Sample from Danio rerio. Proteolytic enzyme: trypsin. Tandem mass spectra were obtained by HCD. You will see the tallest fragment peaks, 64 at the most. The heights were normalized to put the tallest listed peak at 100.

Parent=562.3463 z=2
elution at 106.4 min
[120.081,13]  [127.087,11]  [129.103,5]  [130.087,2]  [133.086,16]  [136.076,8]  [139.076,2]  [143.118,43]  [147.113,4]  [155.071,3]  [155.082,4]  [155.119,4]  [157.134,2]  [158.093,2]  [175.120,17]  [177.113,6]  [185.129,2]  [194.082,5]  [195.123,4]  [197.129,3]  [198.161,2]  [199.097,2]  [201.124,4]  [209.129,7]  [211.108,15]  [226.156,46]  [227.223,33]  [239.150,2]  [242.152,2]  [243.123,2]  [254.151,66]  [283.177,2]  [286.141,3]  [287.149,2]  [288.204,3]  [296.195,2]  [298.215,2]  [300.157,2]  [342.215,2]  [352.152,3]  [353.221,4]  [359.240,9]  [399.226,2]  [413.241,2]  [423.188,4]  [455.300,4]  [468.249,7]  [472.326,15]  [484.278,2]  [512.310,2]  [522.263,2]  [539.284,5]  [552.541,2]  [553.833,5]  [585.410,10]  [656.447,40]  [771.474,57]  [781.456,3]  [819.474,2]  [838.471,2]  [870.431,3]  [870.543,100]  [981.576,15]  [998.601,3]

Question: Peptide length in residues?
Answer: Length: 10 residues.

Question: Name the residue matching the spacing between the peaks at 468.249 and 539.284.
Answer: Measured gap 71.035 versus residue mass 71.037: a match to alanine (A).

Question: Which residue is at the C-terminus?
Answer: Arginine (R)

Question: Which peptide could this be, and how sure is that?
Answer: (+26)-VQVDAILALR
Confidence: high, 90%

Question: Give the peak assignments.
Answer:
y8	870.54
b2	254.15
y7	771.47
a2	226.16
y6	656.45
y1	175.12
y4	472.33
y9-NH3	981.58
y5	585.41
y3	359.24
b4	468.25
b5	539.28
precursor-NH3++	553.83
b3	353.22
y4-NH3	455.30
y9	998.60
y2	288.20
internal VDA	286.14
internal DAI	300.16
internal AI-CO	157.13
internal VDAI	399.23
internal DAIL	413.24
y3-NH3	342.22
b5-NH3	522.26
y1-NH3	158.09
internal AIL	298.22
internal AI	185.13